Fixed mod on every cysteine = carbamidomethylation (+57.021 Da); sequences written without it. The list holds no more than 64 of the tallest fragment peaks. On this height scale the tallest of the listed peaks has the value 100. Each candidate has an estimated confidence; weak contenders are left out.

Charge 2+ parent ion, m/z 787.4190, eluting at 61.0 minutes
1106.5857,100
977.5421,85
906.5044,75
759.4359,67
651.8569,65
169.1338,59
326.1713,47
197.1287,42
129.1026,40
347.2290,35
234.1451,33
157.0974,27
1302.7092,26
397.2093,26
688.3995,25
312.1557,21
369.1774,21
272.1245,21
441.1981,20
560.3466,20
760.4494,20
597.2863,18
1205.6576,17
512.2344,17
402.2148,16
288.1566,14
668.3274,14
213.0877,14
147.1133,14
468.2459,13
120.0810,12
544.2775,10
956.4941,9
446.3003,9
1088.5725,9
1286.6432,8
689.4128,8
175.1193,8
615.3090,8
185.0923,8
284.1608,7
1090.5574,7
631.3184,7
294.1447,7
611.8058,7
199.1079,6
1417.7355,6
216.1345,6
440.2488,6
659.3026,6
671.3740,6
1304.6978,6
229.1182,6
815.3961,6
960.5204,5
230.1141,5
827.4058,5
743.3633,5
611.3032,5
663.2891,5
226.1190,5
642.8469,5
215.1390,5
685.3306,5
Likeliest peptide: GVDPVEAFAQNVLSK
Est. probability: 0.99
Chemical formula: C70H112N18O23
Monoisotopic mass: 1572.8148 Da
Intensity explained: 84%
Protein: FACT complex subunit SSRP1 (SSRP1, Q08945)
Position in protein: 174-188
Organism: Homo sapiens
Precursor neutral mass: 1572.823 Da
Peaks accounted for: y1 = 147.1133, y2 = 234.1451, y3 = 347.2290, y4 = 446.3003, y5 = 560.3466, y6 = 688.3995, y7 = 759.4359, y8 = 906.5044, y9 = 977.5421, y10 = 1106.5857, y11 = 1205.6576, y12 = 1302.7092, y12++ = 651.8569, y13 = 1417.7355, b2 = 157.0974, b3 = 272.1245, b4 = 369.1774, b5 = 468.2459, b6 = 597.2863, b7 = 668.3274, b8 = 815.3961, y2-H2O = 216.1345, y6-NH3 = 671.3740, y9-NH3 = 960.5204, y10-H2O = 1088.5725, y12-H2O++ = 642.8469, a2 = 129.1026, a5 = 440.2488, int. PV-CO = 169.1338, int. DP-CO = 185.0923, int. PV = 197.1287, int. DP = 213.0877, int. VE = 229.1182, int. VDP = 312.1557, int. PVE = 326.1713, int. PVEA = 397.2093, int. DPVE = 441.1981, int. PVEAF = 544.2775, immonium F = 120.0810

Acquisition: Sample species: Homo sapiens. Fragment ions were generated by HCD.